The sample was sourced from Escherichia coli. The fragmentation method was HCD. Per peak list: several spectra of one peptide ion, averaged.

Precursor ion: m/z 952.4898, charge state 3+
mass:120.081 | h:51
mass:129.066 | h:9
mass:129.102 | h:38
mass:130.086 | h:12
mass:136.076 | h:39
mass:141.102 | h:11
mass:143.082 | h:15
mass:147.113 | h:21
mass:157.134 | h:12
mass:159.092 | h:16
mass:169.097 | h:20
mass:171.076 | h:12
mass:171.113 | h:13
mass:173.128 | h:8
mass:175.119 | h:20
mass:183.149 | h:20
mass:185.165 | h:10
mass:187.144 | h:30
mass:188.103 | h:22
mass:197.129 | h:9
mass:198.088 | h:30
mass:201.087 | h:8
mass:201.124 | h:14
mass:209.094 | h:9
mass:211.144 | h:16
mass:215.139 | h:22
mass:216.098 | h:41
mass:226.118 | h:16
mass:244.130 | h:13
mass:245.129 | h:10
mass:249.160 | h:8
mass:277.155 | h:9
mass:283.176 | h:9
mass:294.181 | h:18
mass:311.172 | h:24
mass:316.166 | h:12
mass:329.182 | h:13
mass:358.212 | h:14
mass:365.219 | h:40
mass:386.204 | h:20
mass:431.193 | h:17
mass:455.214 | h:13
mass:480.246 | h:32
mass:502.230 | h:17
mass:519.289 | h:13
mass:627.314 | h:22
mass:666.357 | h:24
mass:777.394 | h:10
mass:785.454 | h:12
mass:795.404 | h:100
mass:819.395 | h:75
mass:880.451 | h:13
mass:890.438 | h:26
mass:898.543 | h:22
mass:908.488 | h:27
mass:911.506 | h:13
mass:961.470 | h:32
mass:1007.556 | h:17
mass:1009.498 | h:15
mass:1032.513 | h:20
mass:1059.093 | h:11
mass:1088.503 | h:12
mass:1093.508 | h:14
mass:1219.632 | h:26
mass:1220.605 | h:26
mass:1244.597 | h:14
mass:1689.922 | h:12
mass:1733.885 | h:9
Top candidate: NTIGVGVNRPGC[Carbamidomethyl]FAEYLVIPAFN[Deamidated]AFK (90%)
Protein match: L-threonine 3-dehydrogenase (tdh, P07913); Location: 109-134; Species: Escherichia coli; Order not shown by the fragments: N1-T2, V5-R9, P10-L17, P20-A21
Annotation: y7+ = 795.404 | imm. F = 120.081 | b2+ = 216.098 | y3+ = 365.219 | imm. Y = 136.076 | y1-H2O+ = 129.102 | y4+ = 480.246 | b2-H2O+ = 198.088 | y8+ = 908.488 | b3-H2O+ = 311.172 | a2+ = 188.103 | y5+ = 627.314 | y1+ = 147.113 | b4+ = 386.204 | y2+ = 294.181 | y9+ = 1007.556 | internal PAFN[Deamidated] = 431.193 | internal PAFN[Deamidated]A = 502.230 | a4+ = 358.212 | b3+ = 329.182 | b9+ = 911.506 | y1-NH3+ = 130.086 | internal PAF = 316.166 | y2-NH3+ = 277.155